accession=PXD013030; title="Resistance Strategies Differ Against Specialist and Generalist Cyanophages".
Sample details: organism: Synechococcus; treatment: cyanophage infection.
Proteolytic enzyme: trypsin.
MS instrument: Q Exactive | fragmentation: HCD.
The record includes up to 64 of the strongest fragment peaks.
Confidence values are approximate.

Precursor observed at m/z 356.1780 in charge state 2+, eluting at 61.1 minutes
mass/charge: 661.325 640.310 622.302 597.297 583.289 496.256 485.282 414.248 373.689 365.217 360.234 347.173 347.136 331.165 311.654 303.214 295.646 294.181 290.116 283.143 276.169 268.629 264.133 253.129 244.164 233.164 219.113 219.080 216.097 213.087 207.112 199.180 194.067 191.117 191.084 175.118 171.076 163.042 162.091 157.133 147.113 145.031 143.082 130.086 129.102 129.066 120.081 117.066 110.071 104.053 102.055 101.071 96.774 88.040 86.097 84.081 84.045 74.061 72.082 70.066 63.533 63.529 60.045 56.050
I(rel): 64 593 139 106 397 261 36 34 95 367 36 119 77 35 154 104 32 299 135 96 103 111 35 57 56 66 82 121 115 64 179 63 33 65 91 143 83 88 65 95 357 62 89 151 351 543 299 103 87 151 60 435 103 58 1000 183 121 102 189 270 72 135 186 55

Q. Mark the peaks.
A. imm S = 60.045, imm K-NH3 = 84.081, a2+ = 101.071, imm M = 104.053, imm F = 120.081, b2+ = 129.066, y1-H2O+ = 129.102, y1-NH3+ = 130.086, y1+ = 147.113, internal-SM-CO = 191.084, internal-AF-CO = 191.117, b3+ = 216.097, internal-SM = 219.080, internal-AF = 219.113, y2-H2O+ = 276.169, y5-H2O++ = 283.143, internal-SMA = 290.116, y2+ = 294.181, y6-H2O++ = 311.654, b4+ = 347.136, parent-H2O++ = 347.173, y3+ = 365.217, y4+ = 496.256, y5+ = 583.289, y6-H2O+ = 622.302, y6+ = 640.310

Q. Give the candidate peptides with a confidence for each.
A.
#1 AGSMAFK	0.99

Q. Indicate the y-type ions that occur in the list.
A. y1, y2, y3, y4, y5 and y6.